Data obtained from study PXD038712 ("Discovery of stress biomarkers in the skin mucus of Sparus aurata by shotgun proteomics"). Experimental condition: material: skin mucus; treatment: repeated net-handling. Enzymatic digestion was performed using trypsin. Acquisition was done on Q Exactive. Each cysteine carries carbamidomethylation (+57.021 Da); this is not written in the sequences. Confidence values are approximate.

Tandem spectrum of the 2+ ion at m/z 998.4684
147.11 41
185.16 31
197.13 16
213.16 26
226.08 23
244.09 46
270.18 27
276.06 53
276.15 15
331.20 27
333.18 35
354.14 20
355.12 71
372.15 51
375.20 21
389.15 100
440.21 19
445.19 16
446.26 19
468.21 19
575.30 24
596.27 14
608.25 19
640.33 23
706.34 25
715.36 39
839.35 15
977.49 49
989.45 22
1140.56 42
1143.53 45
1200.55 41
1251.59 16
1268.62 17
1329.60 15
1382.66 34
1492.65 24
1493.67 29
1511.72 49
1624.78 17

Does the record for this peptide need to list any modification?
No, none.

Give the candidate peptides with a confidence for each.
  QDQIENQYGTLMELGEK, confident

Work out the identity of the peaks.
y1+	147.11
b2-H2O+	226.08
b2+	244.09
y2+	276.15
y3+	333.18
b3-H2O+	354.14
b3-NH3+	355.12
b3+	372.15
y4+	446.26
b4-NH3+	468.21
y5+	575.30
b5-H2O+	596.27
y6+	706.34
b7-NH3+	839.35
y9+	977.49
precursor-H2O++	989.45
y10+	1140.56
y11-NH3+	1251.59
y11+	1268.62
y12+	1382.66
y14+	1624.78

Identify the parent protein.
Spectrin alpha chain, non-erythrocytic 1 (SPTAN1, A0A671Y1M2), residues 1046 to 1062.

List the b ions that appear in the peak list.
b2 and b3.